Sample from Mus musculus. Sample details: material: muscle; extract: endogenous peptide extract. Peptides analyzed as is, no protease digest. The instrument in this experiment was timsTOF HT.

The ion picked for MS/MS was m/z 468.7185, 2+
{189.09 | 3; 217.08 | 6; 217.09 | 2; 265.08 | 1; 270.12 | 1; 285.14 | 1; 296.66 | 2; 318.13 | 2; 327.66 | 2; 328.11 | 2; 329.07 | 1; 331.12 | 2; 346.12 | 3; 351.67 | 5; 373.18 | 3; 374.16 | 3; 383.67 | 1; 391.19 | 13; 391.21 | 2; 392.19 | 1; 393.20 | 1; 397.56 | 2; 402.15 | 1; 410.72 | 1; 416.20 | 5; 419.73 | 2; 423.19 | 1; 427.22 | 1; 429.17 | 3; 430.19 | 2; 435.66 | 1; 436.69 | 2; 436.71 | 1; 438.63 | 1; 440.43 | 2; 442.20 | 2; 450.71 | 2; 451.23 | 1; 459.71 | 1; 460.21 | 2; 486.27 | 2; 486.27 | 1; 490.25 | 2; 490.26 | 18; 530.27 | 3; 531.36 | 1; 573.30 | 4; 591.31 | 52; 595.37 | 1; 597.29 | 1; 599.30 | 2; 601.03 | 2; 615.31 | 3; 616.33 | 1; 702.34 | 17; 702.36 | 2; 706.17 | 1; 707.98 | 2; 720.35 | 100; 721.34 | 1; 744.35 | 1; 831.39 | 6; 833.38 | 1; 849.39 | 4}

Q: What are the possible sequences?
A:
- SEETVRES (0.99)

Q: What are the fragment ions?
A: 189.09 [a2], 318.13 [a3], 328.11 [b3-H2O], 346.12 [b3], 351.67 [b6 2+], 373.18 [y3-H2O], 391.19 [y3], 416.20 [b7 2+], 429.17 [b4-H2O], 459.71 [prec-H2O 2+], 486.27 [int ETVR], 490.26 [y4], 573.30 [y5-H2O], 591.31 [y5], 702.34 [b6], 720.35 [y6], 831.39 [b7], 849.39 [y7]

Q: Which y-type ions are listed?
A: y3, y4, y5, y6 and y7.

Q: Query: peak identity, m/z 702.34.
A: Ion b6 is the peak at m/z 702.34: the first 6 residues (SEETVR), charge 1+.

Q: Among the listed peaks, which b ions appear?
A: b3, b6 and b7.